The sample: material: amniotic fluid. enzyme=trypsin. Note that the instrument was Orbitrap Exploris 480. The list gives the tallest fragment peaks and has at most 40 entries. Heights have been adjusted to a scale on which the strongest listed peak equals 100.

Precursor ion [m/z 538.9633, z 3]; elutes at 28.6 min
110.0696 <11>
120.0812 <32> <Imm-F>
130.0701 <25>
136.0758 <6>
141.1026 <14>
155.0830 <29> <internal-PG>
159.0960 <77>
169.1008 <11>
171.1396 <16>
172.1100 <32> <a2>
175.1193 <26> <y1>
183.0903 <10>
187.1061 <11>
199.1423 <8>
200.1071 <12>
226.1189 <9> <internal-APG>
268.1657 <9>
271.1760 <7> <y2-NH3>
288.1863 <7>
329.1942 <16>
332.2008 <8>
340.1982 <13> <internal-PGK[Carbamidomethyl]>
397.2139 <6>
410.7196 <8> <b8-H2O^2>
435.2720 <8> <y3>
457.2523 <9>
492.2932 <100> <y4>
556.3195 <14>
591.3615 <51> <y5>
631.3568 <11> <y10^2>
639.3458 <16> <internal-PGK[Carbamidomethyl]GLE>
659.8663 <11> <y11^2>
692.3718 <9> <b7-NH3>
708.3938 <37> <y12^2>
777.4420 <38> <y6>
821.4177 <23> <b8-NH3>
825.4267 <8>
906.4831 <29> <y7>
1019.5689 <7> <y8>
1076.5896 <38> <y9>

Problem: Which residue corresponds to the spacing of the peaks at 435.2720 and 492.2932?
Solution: Between the peaks lies a gap of 57.0212, matching glycine (G), for which the residue mass is 57.0215.

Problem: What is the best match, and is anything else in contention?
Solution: QAPGK[Carbamidomethyl]GLEWVGFIR
ID confidence: fairly high, 90%

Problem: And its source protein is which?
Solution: Immunoglobulin heavy variable 3-49 (IGHV3-49, A0A0A0MS15), residues 58 to 71.

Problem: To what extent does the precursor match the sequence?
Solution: Calculated m/z: 538.9632; error: +0.2 ppm.

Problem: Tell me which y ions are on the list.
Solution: y1, y3, y4, y5, y6, y7, y8, y9, y10, y11 and y12.

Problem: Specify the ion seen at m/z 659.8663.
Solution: At m/z 659.8663: y11^2, corresponding to the last 11 residues (GKGLEWVGFIR), charge 2+.